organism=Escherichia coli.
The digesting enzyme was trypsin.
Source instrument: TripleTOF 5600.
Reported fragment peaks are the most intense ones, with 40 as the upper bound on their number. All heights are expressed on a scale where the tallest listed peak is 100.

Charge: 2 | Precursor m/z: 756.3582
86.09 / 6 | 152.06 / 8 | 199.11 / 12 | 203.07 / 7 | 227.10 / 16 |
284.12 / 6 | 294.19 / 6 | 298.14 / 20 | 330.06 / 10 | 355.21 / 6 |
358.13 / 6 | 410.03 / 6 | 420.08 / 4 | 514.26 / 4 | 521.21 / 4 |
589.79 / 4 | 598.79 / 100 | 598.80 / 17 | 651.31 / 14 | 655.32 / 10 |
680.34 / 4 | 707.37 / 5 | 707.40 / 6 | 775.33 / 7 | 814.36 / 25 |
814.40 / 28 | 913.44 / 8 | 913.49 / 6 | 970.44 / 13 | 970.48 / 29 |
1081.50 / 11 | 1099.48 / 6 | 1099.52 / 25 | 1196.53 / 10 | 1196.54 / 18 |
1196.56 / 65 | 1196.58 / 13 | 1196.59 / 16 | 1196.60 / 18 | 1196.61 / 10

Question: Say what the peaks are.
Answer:
86.09,immonium L/I
203.07,b2
227.10,internal PE
284.12,internal PEG
294.19,y2
298.14,b3-18
358.13,internal NDQ
598.79,y10(2+)
651.31,y5
655.32,y11(2+)
680.34,b7-18
814.36,y6
913.44,y7
970.48,y8
1081.50,y9-18
1099.52,y9
1196.56,y10

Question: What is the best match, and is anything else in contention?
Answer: DSLPEGVYNDQFK, 99%